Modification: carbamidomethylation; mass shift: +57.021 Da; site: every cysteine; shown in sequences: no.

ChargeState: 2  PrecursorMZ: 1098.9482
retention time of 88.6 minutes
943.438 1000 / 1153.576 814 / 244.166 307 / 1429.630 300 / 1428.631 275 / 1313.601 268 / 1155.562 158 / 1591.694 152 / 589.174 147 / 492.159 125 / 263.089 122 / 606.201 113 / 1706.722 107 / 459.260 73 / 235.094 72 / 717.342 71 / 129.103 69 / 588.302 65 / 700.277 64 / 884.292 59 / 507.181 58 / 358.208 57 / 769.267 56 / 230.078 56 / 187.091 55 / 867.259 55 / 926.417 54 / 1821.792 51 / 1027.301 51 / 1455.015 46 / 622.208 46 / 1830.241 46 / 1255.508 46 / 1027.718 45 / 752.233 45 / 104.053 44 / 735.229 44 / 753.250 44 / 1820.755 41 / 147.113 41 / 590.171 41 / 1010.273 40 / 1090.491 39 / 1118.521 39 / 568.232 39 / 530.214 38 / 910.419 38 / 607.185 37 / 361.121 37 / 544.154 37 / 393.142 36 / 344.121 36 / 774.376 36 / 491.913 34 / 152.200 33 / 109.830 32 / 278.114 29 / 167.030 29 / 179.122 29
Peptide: MMNN[+0.9840]NYDCPLPEEETNPK
Probability: 0.55
Competing matches: MMNNN[+0.9840]YDCPLPEEETNPK (prob. 0.25); MMN[+0.9840]NNYDCPLPEEETNPK (prob. 0.15)
Same sequence; the site is what is uncertain.
Organism: Homo sapiens | Observed mass: 2195.882 Da
Identified fragments for the leading candidate: 104.053 immonium M, 129.103 y1-H2O, 147.113 y1, 230.078 int. NN[+0.9840], 235.094 a2, 244.166 y2, 263.089 b2, 278.114 int. NY, 344.121 int. NN[+0.9840]N, 358.208 y3, 393.142 int. N[+0.9840]NY, 459.260 y4, 492.159 b4, 507.181 int. NN[+0.9840]NY, 588.302 y5, 589.174 b5-NH3, 606.201 b5, 700.277 int. PEEETN, 717.342 y6, 752.233 b6-NH3, 769.267 b6, 867.259 b7-NH3, 884.292 b7, 926.417 y8-NH3, 943.438 y8, 1027.301 b8-NH3, 1153.576 y10, 1313.601 y11, 1428.631 y12, 1429.630 y12 13C, 1591.694 y13, 1820.755 y15

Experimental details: Sample species: Homo sapiens. Experimental condition: material: cell line. Protein cleavage by trypsin. Fragmentation | HCD.